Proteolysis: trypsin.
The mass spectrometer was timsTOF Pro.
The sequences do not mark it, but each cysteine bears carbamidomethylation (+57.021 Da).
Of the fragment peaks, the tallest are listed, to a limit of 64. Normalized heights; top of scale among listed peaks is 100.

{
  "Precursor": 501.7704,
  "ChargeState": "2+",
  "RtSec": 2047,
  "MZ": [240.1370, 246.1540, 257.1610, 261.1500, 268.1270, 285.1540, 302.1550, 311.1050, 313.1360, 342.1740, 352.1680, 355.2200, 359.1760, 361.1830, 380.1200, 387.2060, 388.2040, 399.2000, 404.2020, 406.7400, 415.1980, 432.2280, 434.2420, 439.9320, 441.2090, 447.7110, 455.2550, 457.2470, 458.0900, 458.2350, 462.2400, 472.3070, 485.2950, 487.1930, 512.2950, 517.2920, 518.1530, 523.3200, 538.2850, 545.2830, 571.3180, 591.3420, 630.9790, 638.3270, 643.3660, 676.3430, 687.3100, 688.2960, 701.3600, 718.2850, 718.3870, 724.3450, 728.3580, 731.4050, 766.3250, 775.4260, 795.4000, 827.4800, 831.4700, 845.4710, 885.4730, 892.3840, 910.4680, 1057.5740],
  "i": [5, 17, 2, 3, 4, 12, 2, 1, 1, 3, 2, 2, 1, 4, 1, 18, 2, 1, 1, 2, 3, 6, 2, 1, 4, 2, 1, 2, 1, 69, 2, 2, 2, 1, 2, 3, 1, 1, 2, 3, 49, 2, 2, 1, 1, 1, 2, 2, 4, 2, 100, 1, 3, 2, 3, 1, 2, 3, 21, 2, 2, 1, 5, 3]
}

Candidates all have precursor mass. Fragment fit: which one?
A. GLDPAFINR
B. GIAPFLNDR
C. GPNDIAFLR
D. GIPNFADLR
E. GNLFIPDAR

GNLFIPDAR, candidate E.

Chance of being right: 99%
Annotated peaks:
246.1540: y2
257.1610: a3
268.1270: b3-NH3
285.1540: b3
361.1830: y3
415.1980: b4-NH3
432.2280: b4
441.2090: y4-NH3
458.2350: y4
571.3180: y5
701.3600: y6-NH3
718.3870: y6
831.4700: y7